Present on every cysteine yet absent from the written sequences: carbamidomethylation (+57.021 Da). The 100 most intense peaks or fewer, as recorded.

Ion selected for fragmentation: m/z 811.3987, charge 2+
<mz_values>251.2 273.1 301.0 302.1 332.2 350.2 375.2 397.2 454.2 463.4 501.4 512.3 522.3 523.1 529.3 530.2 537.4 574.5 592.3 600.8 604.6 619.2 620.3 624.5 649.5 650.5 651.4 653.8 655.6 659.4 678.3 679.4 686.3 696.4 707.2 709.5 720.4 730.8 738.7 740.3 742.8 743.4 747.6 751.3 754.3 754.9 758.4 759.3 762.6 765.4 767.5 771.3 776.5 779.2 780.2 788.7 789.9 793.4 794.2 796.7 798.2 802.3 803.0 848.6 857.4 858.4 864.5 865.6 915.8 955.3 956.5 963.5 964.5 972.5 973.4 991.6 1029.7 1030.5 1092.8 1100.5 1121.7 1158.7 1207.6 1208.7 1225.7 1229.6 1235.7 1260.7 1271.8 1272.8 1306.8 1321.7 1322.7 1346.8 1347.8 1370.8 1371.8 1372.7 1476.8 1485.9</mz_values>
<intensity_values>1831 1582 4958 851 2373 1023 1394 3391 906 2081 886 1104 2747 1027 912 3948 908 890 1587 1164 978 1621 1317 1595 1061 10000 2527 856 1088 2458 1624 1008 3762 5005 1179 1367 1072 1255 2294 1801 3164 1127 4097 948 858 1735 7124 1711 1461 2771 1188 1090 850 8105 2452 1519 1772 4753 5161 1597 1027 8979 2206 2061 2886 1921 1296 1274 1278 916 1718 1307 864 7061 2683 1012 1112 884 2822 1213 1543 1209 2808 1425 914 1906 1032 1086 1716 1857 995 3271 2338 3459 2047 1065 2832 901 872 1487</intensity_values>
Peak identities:
y3	375.2
y4	522.3
y5	650.5
y6	765.4
y7	864.5
y8	963.5
y9	1092.8
y10	1207.6
y10++	604.6
y11	1321.7
y12++	742.8
b2	301.0
b4	530.2
b5	659.4
b6	758.4
b7	857.4
b8	972.5
b9	1100.5
b11	1346.8
b3-H2O	397.2
b4-H2O	512.3
b6-H2O	740.3
b10-H2O	1229.6
a2	273.1
p-H2O++	802.3
y4 isotope	523.1
y5 isotope	651.4
b6 isotope	759.3
b7 isotope	858.4
y8 isotope	964.5
b8 isotope	973.4
y10 isotope	1208.7
y11 isotope	1322.7
b11 isotope	1347.8
Candidate: HYNDEVVDKFVEK, 99%
Chemical formula: C73H108N18O24
Calculated monoisotopic mass: 1620.7784 Da
Precursor error: +2.7 ppm
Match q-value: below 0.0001
Source protein: Oxaloacetate decarboxylase (H641_04583, U1FCV3)
Species: Cutibacterium granulosum
Measured neutral mass: 1620.783 Da
Order not fixed by the main ion series: E12-K13

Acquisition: The sample is from Cutibacterium granulosum DSM 20700. Protein digestion was performed with trypsin. Fragmentation was carried out by CID, with Orbitrap Fusion Lumos as the instrument. Fragments were measured at unit resolution, so match them within 0.5 m/z.